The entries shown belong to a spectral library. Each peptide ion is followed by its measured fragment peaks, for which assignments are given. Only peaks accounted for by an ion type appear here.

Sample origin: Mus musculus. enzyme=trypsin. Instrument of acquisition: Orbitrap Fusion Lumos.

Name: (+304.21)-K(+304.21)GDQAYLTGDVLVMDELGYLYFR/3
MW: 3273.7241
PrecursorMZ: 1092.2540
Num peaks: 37
120.08 68 immonium F
136.08 160 immonium Y
175.12 261 y1
274.10 80 internal TGD
305.16 70 y2-NH3
305.22 96 cleaved tag
322.19 65 y2
334.18 76 internal LGY
455.29 632 b3++
468.23 66 y3-NH3
485.25 107 y3
519.32 348 b4++
554.84 645 b5++
598.34 88 y4
636.37 885 b6++
692.91 420 b7++
734.43 65 b8-H2O++
737.52 67 b1
743.44 144 b8++
761.41 93 y5
818.43 209 y6
820.45 67 b10-H2O++
829.46 999 b10++
879.00 207 b11++
909.57 131 b3
931.51 267 y7
935.54 137 b12++
1037.62 57 b4
1060.56 592 y8
1108.66 97 b5
1175.58 197 y9
1271.73 65 b6
1306.62 393 y10
1405.69 329 y11
1518.76 188 y12
1617.83 137 y13
1789.91 82 y15
Match probability: 99%